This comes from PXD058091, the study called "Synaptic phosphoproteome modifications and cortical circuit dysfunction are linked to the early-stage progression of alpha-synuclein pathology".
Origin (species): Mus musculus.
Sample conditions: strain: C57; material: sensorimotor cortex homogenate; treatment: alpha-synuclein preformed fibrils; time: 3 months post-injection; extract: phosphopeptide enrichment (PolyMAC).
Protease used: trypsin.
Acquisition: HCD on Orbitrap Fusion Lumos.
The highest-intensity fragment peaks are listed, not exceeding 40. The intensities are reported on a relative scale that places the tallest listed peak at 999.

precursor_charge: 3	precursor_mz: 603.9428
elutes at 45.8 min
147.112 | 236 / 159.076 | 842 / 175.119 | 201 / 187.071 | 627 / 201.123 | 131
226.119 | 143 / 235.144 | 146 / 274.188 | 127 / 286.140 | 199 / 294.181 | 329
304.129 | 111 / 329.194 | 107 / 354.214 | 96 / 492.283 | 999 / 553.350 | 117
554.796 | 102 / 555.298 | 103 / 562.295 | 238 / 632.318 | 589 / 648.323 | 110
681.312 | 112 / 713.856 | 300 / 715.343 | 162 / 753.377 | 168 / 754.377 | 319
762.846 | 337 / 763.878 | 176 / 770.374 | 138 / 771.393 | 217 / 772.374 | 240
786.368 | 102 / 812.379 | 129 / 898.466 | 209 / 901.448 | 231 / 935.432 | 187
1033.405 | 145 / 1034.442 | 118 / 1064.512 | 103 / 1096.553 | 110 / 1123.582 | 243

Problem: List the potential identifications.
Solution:
  DAVYGT(ph)PQKYDPTFK, 0.99

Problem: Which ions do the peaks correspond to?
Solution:
mz,ion
147.112,y1
294.181,y2
492.283,y4
770.374,y6
898.466,y7
1123.582,y9
562.295,y9^2
681.312,y11^2
762.846,y12^2
812.379,y13^2
187.071,b2
286.140,b3
632.318,y11-H3PO4^2
713.856,y12-H3PO4^2
159.076,a2
226.119,PQ internal
354.214,PQK internal

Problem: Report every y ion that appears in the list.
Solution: y1, y2, y4, y6, y7, y9, y11, y12 and y13.

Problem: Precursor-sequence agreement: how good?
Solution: The theoretical m/z is 603.9414, which gives an error of +2.4 ppm.